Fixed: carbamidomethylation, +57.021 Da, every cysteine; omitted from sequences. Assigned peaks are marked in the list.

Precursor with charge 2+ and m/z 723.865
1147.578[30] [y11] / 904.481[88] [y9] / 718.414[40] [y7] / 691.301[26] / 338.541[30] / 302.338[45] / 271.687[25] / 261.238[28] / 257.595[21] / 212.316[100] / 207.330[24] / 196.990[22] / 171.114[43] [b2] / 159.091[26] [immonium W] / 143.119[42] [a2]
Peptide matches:
1. GLEGWGETAAQLSK - 0.90
Elemental formula: C63H99N17O22; Intensity explained: 46%; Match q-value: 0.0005; From protein: Mitochondrial outer membrane protein OM45 (OM45, P16547)

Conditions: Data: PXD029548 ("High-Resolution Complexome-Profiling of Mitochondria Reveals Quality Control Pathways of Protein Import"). Source species: Saccharomyces cerevisiae. Recorded for this sample: material: isolated mitochondria; extract: digitonin-solubilised protein complexes, blue native gel slice; fraction: gel slice 113. The peptides come from proteins digested with trypsin. Spectra from Orbitrap Exploris 480.